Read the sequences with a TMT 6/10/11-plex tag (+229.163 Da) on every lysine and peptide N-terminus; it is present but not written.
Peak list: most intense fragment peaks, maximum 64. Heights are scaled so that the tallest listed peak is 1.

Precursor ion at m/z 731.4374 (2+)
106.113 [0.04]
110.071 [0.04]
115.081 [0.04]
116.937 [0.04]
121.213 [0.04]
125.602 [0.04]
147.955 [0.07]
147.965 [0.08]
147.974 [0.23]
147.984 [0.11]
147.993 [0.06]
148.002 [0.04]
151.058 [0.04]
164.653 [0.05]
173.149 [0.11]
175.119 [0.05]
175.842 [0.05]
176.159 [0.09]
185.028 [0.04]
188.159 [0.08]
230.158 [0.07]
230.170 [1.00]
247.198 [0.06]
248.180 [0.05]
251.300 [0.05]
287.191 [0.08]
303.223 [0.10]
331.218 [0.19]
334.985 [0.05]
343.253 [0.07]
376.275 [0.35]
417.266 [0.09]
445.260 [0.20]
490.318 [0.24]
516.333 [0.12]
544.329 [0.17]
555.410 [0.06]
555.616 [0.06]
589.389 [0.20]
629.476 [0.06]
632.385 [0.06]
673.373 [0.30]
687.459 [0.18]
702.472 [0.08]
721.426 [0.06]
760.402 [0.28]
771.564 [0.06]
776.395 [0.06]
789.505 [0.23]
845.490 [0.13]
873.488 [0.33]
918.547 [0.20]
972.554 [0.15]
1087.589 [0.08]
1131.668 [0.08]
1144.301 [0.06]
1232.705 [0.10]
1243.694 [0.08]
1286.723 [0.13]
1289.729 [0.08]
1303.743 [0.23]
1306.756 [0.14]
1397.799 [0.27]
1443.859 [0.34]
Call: TNVESLVNK (prob. 99%)
Modified residues: only the fixed ones; Calculated monoisotopic mass: 1460.8604 Da; Mass error: -0.1 ppm; Matched intensity: 53%; Backbone bonds with an ion: 8 of 8; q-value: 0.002; Protein: Protein disulfide-isomerase (PDIA3, A0A8C0NPX9); Taxon: Canis lupus; Cleavage: one end was not made by the enzyme; Order not shown by the fragments: none
Labelled peaks: 230.170 [intact tag]; 303.223 [a1]; 331.218 [b1]; 376.275 [y1]; 417.266 [a2]; 445.260 [b2]; 490.318 [y2]; 516.333 [a3]; 544.329 [b3]; 589.389 [y3]; 673.373 [b4]; 702.472 [y4]; 760.402 [b5]; 789.505 [y5]; 845.490 [a6]; 873.488 [b6]; 918.547 [y6]; 972.554 [b7]

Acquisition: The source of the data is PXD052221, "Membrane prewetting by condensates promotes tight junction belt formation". This one is from Canis lupus familiaris. Digestion of the proteins employed trypsin. Instrument of acquisition: Orbitrap Fusion Lumos.